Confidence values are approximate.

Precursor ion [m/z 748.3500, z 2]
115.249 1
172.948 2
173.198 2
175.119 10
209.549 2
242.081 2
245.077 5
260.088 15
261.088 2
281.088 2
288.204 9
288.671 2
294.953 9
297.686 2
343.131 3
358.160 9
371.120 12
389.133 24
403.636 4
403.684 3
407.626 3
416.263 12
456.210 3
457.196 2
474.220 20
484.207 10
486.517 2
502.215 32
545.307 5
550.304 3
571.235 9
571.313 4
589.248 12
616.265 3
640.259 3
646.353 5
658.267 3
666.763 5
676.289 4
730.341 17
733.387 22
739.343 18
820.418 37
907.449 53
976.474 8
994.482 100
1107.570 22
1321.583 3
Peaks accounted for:
175.119: y1 +R
288.204: y2 +I
416.263: y3 +Q
545.307: y4 +E
646.353: y5 +T
733.387: y6 +S
820.418: y7 +S
907.449: y8 +S
994.482: y9 +S
1107.570: y10 +L
260.088: b3 +SGD
389.133: b4 +E
502.215: b5 +L
589.248: b6 +S
1321.583: b13
976.474: y9-H2O
371.120: b4-H2O
484.207: b5-H2O
571.235: b6-H2O
658.267: b7-H2O
474.220: a5
739.343: parent-H2O++
245.077: internal-DE
358.160: internal-DEL
Sequence: SGDELSSSSTEQIR
Probability correct: 99%
Runners-up: nothing close
Calculated monoisotopic mass: 1494.6798 Da
Bonds covered: 11 of 13
Taxon: Homo sapiens
Residues the ladder does not order: S1-D3

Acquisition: Sample species: Homo sapiens. Frag. method: HCD.